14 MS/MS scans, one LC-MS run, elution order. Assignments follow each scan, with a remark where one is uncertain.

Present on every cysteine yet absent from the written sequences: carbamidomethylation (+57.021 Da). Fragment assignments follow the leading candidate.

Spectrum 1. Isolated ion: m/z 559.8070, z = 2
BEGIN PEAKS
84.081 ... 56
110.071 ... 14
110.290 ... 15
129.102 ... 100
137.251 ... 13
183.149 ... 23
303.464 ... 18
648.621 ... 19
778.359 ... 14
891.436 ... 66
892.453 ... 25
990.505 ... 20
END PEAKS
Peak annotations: imm K-NH3 = 84.081, y1-H2O = 129.102, y7 = 778.359, y8 = 891.436, y9 = 990.505
Putative peptide: KVLTNEEASK
Posterior probability: 90%
Alternative assignments: n/a

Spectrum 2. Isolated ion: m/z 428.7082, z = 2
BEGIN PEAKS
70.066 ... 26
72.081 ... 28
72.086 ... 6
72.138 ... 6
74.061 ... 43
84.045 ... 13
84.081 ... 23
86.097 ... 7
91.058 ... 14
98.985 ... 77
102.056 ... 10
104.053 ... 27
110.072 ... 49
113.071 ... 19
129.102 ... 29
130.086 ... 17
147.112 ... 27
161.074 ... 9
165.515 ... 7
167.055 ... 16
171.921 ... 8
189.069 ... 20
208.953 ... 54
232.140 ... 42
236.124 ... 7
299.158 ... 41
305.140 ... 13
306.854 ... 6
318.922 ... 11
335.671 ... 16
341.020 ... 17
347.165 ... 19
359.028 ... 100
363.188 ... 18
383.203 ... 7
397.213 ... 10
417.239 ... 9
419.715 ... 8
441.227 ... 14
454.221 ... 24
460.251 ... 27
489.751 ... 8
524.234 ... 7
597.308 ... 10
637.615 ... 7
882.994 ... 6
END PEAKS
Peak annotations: imm L/I = 86.097, imm M = 104.053, imm H = 110.072, a2 = 161.074, b2 = 189.069, y2 = 232.140, y5++ = 299.158, y3 = 347.165, y7++ = 363.188, y4 = 460.251, y5 = 597.308
Putative peptide: MGAHIDGR
Posterior probability: 99%
Alternative assignments: n/a

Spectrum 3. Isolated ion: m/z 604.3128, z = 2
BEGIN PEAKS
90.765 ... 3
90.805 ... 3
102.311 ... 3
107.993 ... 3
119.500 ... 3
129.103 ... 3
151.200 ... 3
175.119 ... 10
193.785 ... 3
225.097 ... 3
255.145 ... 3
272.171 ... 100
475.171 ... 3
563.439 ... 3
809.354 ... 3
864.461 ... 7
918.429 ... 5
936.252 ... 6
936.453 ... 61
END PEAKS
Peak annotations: y1 = 175.119, b2 = 225.097, y2-NH3 = 255.145, y2 = 272.171, b8-H2O = 918.429, b8 = 936.453
Putative peptide: HSPETLRDPR
Posterior probability: 90%
Alternative assignments: n/a

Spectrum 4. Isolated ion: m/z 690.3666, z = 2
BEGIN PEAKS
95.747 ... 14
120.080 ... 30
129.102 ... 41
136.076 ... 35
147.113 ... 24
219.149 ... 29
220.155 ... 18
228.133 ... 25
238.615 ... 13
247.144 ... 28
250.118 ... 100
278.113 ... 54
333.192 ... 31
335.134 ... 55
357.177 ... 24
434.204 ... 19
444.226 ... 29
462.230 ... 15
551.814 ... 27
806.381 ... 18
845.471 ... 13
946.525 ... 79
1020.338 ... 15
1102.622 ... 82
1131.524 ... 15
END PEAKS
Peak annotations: y1-H2O = 129.102, imm Y = 136.076, y1 = 147.113, int(NI) = 228.133, a2 = 250.118, b2 = 278.113, b3 = 335.134, b4 = 434.204, y10++ = 551.814, y8 = 946.525, y10 = 1102.622
Putative peptide: NYGVTQQSNIKK
Posterior probability: 90%
Alternative assignments: n/a

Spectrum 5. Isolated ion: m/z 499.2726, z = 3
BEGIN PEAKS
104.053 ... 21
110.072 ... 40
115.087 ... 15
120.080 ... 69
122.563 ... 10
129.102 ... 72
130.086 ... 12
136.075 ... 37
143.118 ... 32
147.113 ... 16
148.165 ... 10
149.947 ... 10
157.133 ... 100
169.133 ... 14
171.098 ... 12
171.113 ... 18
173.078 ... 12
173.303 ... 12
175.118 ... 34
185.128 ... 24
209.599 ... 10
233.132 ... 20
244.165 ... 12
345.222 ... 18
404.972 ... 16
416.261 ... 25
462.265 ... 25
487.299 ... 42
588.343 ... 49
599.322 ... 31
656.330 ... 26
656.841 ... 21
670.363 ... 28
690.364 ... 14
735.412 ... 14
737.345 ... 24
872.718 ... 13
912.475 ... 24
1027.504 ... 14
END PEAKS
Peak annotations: imm F = 120.080, y1 = 175.118, y3 = 345.222, y4 = 416.261, y5 = 487.299, y6 = 588.343, b6 = 690.364, y7 = 735.412
Putative peptide: AKSFQQAFTAAGLR
Posterior probability: 99%
Alternative assignments: n/a

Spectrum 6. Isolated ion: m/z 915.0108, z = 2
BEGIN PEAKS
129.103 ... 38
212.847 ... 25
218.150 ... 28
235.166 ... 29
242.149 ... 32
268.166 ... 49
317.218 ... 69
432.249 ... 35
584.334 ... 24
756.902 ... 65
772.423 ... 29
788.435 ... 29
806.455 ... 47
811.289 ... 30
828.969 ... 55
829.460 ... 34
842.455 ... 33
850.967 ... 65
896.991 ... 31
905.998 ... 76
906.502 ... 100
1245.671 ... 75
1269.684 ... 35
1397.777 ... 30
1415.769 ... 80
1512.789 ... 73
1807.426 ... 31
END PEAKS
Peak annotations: y1-H2O = 129.103, y2 = 218.150, int(LQ) = 242.149, b3-H2O = 268.166, y3 = 317.218, y4 = 432.249, b6 = 584.334, b14++ = 756.902, y14++ = 772.423, y7 = 788.435, b15++ = 806.455, y15++ = 828.969, prec-H2O++ = 905.998, prec-NH3++ = 906.502, y11 = 1245.671, b13 = 1397.777, y13 = 1415.769, b14 = 1512.789
Putative peptide: ATLQGLSELKRAEDVAK
Posterior probability: 99%
Alternative assignments: n/a

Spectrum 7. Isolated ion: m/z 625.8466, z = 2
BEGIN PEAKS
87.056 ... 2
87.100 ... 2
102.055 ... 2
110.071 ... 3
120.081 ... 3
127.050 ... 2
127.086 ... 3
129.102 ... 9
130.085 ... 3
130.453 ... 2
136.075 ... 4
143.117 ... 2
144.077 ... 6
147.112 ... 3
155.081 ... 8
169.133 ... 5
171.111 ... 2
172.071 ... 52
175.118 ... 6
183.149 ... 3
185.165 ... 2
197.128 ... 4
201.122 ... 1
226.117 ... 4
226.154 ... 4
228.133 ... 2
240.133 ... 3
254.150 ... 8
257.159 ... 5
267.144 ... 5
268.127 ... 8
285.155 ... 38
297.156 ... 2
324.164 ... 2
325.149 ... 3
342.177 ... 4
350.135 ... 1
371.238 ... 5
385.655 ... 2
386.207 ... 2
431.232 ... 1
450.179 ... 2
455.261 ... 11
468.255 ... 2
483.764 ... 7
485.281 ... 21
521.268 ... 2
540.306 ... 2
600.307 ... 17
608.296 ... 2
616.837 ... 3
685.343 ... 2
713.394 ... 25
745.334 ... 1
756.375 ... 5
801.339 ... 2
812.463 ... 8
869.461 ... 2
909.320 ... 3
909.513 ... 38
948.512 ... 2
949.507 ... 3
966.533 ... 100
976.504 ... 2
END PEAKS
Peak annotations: a1 = 87.056, int(GP-CO) = 127.086, int(GI-CO) = 143.117, a2 = 144.077, int(GP) = 155.081, int(PV-CO) = 169.133, int(GI) = 171.111, b2 = 172.071, y1 = 175.118, int(PV) = 197.128, int(GIG) = 228.133, int(GPV) = 254.150, a3 = 257.159, b3-H2O = 267.144, b3-NH3 = 268.127, b3 = 285.155, b4-H2O = 324.164, b4-NH3 = 325.149, b4 = 342.177, y3 = 371.238, y8++ = 455.261, y4-NH3 = 468.255, y9++ = 483.764, y4 = 485.281, b6-NH3 = 521.268, y10++ = 540.306, y5 = 600.307, prec-H2O++ = 616.837, y6 = 713.394, y7 = 812.463, y8 = 909.513, y9-H2O = 948.512, y9-NH3 = 949.507, y9 = 966.533
Putative peptide: NGIGPVIDNPVR
Posterior probability: 99%
Alternative assignments: n/a

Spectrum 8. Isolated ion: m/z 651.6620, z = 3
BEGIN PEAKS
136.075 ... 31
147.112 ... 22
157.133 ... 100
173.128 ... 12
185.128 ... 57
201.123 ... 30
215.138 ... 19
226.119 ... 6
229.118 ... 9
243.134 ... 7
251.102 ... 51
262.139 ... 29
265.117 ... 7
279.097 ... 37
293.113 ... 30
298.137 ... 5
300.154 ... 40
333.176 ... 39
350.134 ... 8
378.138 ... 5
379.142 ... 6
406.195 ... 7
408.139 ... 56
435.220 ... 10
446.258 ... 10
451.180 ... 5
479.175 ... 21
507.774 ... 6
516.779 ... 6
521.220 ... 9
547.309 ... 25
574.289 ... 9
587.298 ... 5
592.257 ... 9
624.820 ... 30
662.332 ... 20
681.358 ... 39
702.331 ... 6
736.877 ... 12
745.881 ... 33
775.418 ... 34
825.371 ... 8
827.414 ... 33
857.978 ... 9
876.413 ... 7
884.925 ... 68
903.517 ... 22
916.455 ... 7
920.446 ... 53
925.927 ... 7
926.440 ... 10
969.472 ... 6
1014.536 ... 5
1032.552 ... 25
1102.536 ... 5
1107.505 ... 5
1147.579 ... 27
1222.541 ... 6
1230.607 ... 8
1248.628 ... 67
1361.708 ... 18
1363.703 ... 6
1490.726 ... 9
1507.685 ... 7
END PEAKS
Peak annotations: imm Y = 136.075, y1 = 147.112, a2 = 157.133, b2 = 185.128, int(LD-CO) = 201.123, int(IT) = 215.138, int(LD) = 229.118, int(EI) = 243.134, int(DY-CO) = 251.102, y2 = 262.139, int(YE-CO) = 265.117, int(DY) = 279.097, int(YE) = 293.113, b3 = 300.154, y3 = 333.176, int(ADY) = 350.134, int(YEI) = 406.195, int(DYE) = 408.139, y4 = 446.258, int(ADYE) = 479.175, y9-H2O++ = 507.774, y9++ = 516.779, int(DYEI) = 521.220, y5 = 547.309, y10++ = 574.289, b5 = 592.257, y11++ = 624.820, y6 = 662.332, y12++ = 681.358, y13-H2O++ = 736.877, y13++ = 745.881, y7 = 775.418, y14++ = 827.414, y15-NH3++ = 876.413, y15++ = 884.925, y8 = 903.517, y16++ = 920.446, y9-H2O = 1014.536, y9 = 1032.552, y10 = 1147.579, y11-H2O = 1230.607, y11 = 1248.628, y12 = 1361.708
Putative peptide: LADYEITDEKLDTIADK
Posterior probability: 99%
Alternative assignments: n/a

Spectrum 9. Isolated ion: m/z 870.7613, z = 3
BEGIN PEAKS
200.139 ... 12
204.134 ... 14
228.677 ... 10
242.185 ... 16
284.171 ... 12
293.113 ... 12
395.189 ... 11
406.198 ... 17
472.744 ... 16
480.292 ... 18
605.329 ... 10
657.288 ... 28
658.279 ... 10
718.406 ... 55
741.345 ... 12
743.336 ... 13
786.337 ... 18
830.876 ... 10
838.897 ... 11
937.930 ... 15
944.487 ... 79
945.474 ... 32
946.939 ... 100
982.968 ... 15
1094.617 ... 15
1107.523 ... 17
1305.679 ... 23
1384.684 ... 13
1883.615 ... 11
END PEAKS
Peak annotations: int(AK) = 200.139, y2 = 204.134, b2 = 242.185, int(YE) = 293.113, int(APPE) = 395.189, int(YEL) = 406.198, y8++ = 472.744, int(PPEAFD) = 657.288, b6 = 718.406, y12-NH3++ = 741.345, b16-H2O++ = 937.930, y8 = 944.487, b16++ = 946.939
Putative peptide: LKYELAPPEAFDEYPEWEAKGK
Posterior probability: 60%
Alternative assignments: n/a

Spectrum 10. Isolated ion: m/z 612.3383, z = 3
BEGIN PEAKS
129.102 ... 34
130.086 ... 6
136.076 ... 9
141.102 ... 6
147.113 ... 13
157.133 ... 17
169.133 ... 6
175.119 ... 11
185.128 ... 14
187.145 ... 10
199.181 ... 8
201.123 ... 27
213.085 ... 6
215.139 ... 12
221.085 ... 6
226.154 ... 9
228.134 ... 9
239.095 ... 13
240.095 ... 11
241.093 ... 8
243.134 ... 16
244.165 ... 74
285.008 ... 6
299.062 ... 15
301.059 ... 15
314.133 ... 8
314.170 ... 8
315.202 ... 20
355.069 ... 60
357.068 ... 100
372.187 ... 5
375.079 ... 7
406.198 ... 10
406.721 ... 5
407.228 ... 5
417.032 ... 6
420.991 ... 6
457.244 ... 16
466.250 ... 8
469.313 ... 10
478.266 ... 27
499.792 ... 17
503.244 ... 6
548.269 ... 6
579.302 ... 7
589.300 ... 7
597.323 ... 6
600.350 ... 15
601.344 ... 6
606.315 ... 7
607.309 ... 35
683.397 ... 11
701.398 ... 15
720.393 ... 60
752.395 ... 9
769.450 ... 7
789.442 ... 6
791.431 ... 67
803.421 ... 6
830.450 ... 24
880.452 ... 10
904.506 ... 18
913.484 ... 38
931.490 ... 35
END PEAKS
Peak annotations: y1-H2O = 129.102, y1-NH3 = 130.086, imm Y = 136.076, y1 = 147.113, int(LA-CO) = 157.133, int(LA) = 185.128, int(TL-CO) = 187.145, int(TL) = 215.139, b5-H2O++ = 226.154, b3 = 228.134, int(LE) = 243.134, y2 = 244.165, int(ALE) = 314.170, y3 = 315.202, int(LEY) = 406.198, b8-H2O++ = 406.721, b9-H2O++ = 457.244, b9++ = 466.250, b5 = 469.313, y4 = 478.266, y5-H2O = 589.300, b6 = 600.350, y5 = 607.309, b7-H2O = 683.397, b7 = 701.398, y6 = 720.393, b14-NH3++ = 752.395, y7 = 791.431, b8 = 830.450, y8 = 904.506, b9-H2O = 913.484, b9 = 931.490
Putative peptide: GGIKLMTETLALEYAPK
Posterior probability: 99%
Alternative assignments: n/a

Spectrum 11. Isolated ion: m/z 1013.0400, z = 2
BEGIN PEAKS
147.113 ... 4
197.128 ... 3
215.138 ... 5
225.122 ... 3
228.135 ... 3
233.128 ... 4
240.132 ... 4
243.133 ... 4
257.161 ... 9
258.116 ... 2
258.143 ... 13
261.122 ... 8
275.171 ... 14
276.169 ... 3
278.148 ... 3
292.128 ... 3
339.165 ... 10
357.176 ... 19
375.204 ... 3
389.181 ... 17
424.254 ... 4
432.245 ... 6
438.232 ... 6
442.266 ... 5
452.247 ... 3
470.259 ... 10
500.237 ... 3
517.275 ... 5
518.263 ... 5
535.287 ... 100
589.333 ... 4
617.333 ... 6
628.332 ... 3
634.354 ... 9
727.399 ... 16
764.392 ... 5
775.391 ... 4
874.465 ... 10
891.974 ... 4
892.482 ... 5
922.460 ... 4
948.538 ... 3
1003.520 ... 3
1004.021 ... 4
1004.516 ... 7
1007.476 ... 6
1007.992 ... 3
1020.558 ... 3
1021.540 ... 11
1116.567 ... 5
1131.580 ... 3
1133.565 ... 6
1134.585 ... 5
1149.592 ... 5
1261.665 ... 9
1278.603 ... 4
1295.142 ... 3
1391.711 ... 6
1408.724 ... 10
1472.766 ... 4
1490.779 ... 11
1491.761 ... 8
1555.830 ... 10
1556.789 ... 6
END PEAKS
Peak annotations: y1 = 147.113, int(VP) = 197.128, a2 = 215.138, b2-H2O = 225.122, int(IN) = 228.135, int(PY-CO) = 233.128, b2 = 243.133, y2-H2O = 257.161, y2-NH3 = 258.143, int(PY) = 261.122, y2 = 275.171, int(FK) = 276.169, int(YQ) = 292.128, b3-H2O = 339.165, b3 = 357.176, int(NIF) = 375.204, int(PYQ) = 389.181, y3 = 438.232, a4 = 442.266, b4-H2O = 452.247, b4 = 470.259, int(QEEL) = 500.237, y4-H2O = 517.275, y4-NH3 = 518.263, y4 = 535.287, a5 = 589.333, b5 = 617.333, y5 = 634.354, b6 = 764.392, b7-H2O = 874.465, y14++ = 891.974, b7 = 892.482, b8-NH3 = 1003.520, prec-H2O++ = 1004.021, prec-NH3++ = 1004.516, b8 = 1020.558, y9-NH3 = 1116.567, b9-H2O = 1131.580, y9 = 1133.565, b9 = 1149.592, y10 = 1261.665, b11 = 1391.711, y11 = 1408.724, b12-H2O = 1472.766, b12 = 1490.779, y12 = 1555.830
Putative peptide: EINIFFKQEELVPYQK
Posterior probability: 99%
Alternative assignments: n/a

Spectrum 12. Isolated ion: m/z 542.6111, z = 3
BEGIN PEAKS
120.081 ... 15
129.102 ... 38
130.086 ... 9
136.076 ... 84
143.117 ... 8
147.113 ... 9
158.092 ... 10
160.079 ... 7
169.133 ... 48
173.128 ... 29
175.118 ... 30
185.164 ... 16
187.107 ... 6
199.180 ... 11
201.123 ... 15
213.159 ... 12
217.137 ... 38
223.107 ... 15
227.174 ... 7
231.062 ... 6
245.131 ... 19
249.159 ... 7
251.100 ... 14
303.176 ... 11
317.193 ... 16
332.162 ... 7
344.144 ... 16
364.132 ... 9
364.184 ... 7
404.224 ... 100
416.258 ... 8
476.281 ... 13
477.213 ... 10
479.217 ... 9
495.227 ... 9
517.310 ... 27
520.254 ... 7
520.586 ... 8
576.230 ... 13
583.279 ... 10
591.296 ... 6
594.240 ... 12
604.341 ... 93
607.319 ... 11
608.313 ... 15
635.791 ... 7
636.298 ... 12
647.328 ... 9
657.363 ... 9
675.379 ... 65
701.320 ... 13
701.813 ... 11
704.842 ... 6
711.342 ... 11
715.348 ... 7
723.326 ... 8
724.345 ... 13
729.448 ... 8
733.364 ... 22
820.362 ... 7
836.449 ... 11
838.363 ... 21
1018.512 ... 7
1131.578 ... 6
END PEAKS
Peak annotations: imm Y = 136.076, y1-NH3 = 158.092, int(SI-CO) = 173.128, y1 = 175.118, int(SI) = 201.123, a2 = 217.137, int(SY-CO) = 223.107, int(DD) = 231.062, b2 = 245.131, int(SY) = 251.100, y3 = 317.193, b3 = 332.162, int(IDD) = 344.144, int(SYI) = 364.184, y4 = 404.224, b4-H2O = 477.213, b4 = 495.227, y5 = 517.310, y6 = 604.341, b5 = 608.313, y7-H2O = 657.363, y7 = 675.379, b7-H2O = 820.362, b7 = 838.363, y10 = 1018.512
Putative peptide: LMSYIDDIASISAAR
Posterior probability: 99%
Alternative assignments: n/a

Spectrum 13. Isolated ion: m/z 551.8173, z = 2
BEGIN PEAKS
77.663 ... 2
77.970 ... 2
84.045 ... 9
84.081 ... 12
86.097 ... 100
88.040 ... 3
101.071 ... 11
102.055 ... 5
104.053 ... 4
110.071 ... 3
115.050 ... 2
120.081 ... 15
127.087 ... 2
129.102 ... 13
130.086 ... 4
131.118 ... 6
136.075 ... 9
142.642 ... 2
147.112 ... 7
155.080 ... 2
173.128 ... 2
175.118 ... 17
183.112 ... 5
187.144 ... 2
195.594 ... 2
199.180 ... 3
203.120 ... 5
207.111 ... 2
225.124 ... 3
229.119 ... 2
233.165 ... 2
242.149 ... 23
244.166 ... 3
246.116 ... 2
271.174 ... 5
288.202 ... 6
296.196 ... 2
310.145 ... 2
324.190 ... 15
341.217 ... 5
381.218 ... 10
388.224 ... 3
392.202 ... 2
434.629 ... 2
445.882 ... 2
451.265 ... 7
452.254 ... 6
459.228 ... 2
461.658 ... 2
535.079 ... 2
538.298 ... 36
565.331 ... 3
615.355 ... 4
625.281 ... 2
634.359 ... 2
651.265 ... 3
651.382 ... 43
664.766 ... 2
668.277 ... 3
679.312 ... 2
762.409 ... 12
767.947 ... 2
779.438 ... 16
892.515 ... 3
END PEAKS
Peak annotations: a1 = 84.045, imm L/I = 86.097, imm Q = 101.071, imm Y = 136.075, y1 = 175.118, a2 = 183.112, int(LQ) = 242.149, y2-NH3 = 271.174, y2 = 288.202, a3 = 296.196, b3 = 324.190, int(VLQ) = 341.217, y6-H2O++ = 381.218, y3 = 451.265, b4 = 452.254, y4 = 538.298, b5 = 565.331, b6-H2O = 634.359, y5 = 651.382, y6-NH3 = 762.409, y6 = 779.438, y7 = 892.515
Putative peptide: [-17.0265]-QVLQLSYIR
Posterior probability: 99%
Alternative assignments: n/a

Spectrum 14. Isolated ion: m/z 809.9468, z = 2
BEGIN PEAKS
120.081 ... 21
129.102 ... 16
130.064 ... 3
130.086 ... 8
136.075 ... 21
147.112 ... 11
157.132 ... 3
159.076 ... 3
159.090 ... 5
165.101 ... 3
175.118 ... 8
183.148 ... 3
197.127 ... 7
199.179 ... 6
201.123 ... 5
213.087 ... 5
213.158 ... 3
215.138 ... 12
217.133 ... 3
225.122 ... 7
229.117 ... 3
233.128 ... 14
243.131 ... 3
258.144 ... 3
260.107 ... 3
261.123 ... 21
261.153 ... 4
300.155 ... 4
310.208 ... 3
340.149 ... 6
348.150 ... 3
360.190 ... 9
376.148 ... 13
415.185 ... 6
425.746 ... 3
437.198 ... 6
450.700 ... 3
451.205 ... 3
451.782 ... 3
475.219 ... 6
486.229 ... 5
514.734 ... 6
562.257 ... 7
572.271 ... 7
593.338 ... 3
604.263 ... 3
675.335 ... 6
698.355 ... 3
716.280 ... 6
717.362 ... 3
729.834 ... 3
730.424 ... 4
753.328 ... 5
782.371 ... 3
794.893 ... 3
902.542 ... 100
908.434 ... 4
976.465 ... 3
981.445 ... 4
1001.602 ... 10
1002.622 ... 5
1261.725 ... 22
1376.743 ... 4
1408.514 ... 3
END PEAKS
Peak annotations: imm F = 120.081, imm Y = 136.075, int(SA) = 159.076, y1 = 175.118, int(VP) = 197.127, int(IS) = 201.123, int(DP) = 213.087, int(VI) = 213.158, a2 = 215.138, b2-H2O = 225.122, int(ID) = 229.117, int(PY-CO) = 233.128, b2 = 243.131, int(PY) = 261.123, int(PVI) = 310.208, b3-H2O = 340.149, int(PYV) = 360.190, int(DPY) = 376.148, b4-H2O = 437.198, y8++ = 451.782, int(DPYV) = 475.219, y5 = 593.338, y8 = 902.542, y9 = 1001.602, y11 = 1261.725, y12 = 1376.743
Putative peptide: EIDPYVPVIFISAR
Posterior probability: 90%
Alternative assignments: n/a

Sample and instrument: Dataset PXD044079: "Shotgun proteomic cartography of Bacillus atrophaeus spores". Sample from Bacillus atrophaeus ATCC 9372. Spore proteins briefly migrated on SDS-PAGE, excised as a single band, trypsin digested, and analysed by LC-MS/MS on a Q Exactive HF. Recorded for this sample: strain: ATCC 9372; material: spores; extract: SDS-PAGE single band, trypsin digest. Protease for the digest: trypsin. The mass spectrometer was Q Exactive HF.